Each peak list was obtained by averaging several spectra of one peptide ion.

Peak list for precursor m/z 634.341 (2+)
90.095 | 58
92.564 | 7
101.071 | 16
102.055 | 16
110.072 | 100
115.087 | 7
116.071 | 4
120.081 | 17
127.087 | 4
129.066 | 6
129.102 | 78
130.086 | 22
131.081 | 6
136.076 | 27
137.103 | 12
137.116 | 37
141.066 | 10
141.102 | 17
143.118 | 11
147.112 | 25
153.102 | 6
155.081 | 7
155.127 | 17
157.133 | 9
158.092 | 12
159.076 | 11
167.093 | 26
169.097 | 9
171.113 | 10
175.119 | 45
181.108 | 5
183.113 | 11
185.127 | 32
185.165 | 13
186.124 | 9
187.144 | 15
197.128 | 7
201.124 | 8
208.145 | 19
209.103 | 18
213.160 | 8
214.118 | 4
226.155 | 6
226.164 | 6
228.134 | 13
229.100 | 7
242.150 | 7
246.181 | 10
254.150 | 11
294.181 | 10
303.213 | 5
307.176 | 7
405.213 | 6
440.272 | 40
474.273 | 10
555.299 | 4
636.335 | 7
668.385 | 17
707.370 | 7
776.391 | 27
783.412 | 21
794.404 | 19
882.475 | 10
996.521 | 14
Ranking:
1) GTINVDIDHKR - 0.99
Modifications: none; Molecular formula: C53H90N18O18; Theoretical neutral mass: 1266.6680 Da; Bond coverage: 9 of 10; From protein: Protein YgiW (ygiW, P0ADU5); Position in protein: 83-93; Species: Escherichia coli; Residues the ladder does not order: G1-T2
Marked peaks: 110.072 = immonium H | 131.081 = a2 | 141.066 = b2-H2O | 158.092 = y1-NH3 | 159.076 = b2 | 175.119 = y1 | 254.150 = b3-H2O | 303.213 = y2 | 440.272 = y3 | 555.299 = y4 | 668.385 = y5 | 783.412 = y6 | 882.475 = y7 | 996.521 = y8

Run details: The analysed material came from Escherichia coli. Ion dissociation was performed by HCD.